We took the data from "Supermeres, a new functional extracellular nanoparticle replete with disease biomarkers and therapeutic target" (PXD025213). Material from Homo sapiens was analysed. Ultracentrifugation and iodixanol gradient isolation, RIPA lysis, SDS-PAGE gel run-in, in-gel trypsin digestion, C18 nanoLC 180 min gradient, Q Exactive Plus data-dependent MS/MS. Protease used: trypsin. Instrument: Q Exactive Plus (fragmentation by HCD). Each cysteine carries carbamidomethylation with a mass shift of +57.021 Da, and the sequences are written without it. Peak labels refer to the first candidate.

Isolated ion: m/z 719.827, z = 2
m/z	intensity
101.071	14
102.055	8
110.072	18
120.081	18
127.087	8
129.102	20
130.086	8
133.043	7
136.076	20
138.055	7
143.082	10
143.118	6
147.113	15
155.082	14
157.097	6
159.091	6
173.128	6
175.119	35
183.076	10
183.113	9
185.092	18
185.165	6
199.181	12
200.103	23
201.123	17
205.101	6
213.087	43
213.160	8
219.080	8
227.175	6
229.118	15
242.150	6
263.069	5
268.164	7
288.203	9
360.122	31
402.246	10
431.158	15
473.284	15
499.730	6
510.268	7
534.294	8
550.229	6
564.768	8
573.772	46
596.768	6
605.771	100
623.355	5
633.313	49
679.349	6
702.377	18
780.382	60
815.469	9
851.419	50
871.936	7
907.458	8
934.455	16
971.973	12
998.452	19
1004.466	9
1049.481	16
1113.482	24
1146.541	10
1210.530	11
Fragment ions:
175.119	y1+ +R
288.203	y2+ +I
402.246	y3+ +N
473.284	y4+ +A
633.313	y5+ +C
780.382	y6+ +F
851.419	y7+ +A
998.452	y8+ +M[Oxidation]
499.730	y8++
1113.482	y9+ +D
1210.530	y10+ +P
605.771	y10++
229.118	b2+ +LD
934.455	y8-CH4SO+
1049.481	y9-CH4SO+
1146.541	y10-CH4SO+
573.772	y10-CH4SO++
596.768	y10-H2O++
201.123	a2+
185.092	internal DP-CO
213.087	internal DP
219.080	internal M[Oxidation]A
263.069	internal DM[Oxidation]
360.122	internal PDM[Oxidation]
431.158	internal PDM[Oxidation]A
120.081	imm F
133.043	imm C(cam)
Rank 1: LDPDM[Oxidation]AFCANIR (confidence 0.99)
Modified residues: oxidation on M5; Elemental formula: C60H95N17O20S2; Share of listed intensity explained: 65%; Protein match: Procollagen-lysine,2-oxoglutarate 5-dioxygenase 1 (PLOD1, Q02809); Residues: 477-488